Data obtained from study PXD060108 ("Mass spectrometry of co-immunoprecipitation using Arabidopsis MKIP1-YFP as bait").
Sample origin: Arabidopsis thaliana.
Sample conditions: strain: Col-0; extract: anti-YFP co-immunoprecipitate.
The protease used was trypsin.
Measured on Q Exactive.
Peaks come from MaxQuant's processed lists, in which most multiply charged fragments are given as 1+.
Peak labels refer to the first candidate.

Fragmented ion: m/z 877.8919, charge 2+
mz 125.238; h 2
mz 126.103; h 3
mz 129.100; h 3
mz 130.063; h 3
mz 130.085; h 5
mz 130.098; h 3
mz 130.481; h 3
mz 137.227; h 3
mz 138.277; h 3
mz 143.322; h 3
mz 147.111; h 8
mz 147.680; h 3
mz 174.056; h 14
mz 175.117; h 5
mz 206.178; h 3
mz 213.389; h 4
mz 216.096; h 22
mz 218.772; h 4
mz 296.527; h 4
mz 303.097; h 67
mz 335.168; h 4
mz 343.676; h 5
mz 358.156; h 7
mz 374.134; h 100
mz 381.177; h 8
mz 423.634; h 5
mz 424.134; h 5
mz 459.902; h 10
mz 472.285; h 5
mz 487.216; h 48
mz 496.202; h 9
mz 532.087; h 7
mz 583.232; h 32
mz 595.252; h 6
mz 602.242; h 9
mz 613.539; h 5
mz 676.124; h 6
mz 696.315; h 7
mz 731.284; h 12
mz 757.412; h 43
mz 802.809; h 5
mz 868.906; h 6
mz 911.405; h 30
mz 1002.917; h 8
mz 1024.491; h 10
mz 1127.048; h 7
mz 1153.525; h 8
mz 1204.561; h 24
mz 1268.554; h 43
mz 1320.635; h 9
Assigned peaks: 129.100 is y1-H2O, 130.085 is y1-NH3, 147.111 is y1, 174.056 is b1, 216.096 is int(SQ), 303.097 is b2, 358.156 is int(IDE), 374.134 is b3, 381.177 is y3, 487.216 is b4, 496.202 is y4, 583.232 is y5, 602.242 is b5, 696.315 is y6, 731.284 is b6, 911.405 is y8, 1024.491 is y9, 1153.525 is y10, 1204.561 is y11-CH4SO, 1268.554 is y11
Candidate: [+42.0106]-MEAIDELSQLSDSM[+15.9949]K, 0.99
Modified residues: acetylation on the N-terminus and oxidation on M14
Monoisotopic mass: 1753.7750 Da
Error: -3.3 ppm
Cleavages seen: 12 of 14
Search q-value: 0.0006
Neutral mass: 1753.769 Da